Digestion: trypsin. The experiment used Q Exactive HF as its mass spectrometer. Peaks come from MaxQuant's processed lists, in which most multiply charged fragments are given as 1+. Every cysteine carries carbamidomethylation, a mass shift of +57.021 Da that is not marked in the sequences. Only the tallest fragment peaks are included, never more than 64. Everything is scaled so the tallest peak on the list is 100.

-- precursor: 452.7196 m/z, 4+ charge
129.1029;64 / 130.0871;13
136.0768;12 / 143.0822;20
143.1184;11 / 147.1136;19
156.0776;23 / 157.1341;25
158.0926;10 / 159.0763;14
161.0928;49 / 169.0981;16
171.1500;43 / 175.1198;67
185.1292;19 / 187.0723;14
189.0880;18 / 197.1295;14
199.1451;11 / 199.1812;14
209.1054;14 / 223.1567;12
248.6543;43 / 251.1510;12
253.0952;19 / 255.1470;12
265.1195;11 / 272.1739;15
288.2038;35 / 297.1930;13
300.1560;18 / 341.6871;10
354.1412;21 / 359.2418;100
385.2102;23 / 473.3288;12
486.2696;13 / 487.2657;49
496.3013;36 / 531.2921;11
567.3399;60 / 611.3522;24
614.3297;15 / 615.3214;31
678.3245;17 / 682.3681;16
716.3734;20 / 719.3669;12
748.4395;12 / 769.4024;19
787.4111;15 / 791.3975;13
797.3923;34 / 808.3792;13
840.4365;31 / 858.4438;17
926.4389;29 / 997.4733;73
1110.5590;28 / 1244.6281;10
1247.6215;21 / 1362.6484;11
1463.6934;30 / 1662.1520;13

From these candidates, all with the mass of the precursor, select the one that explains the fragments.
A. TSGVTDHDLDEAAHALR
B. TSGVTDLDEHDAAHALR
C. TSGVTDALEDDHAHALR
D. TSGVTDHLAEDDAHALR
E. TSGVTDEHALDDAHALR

Candidate D. How many b and y ions match? 12 for A, 10 for B, 10 for C, 16 for D and 13 for E.

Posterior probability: 0.99
Interpreted peaks: 157.1341 (int. LA-CO); 158.0926 (y1-NH3); 159.0763 (int. DA-CO); 161.0928 (a2); 175.1198 (y1); 185.1292 (int. LA); 187.0723 (int. DA); 189.0880 (b2); 209.1054 (int. AH); 223.1567 (int. HL-CO); 248.6543 (y4++); 251.1510 (int. HL); 253.0952 (int. DH); 288.2038 (y2); 341.6871 (y6++); 354.1412 (int. TDH); 359.2418 (y3); 496.3013 (y4); 567.3399 (y5); 682.3681 (y6); 797.3923 (y7); 808.3792 (b16-H2O++); 926.4389 (y8); 997.4733 (y9); 1110.5590 (y10); 1247.6215 (y11); 1362.6484 (y12); 1463.6934 (y13)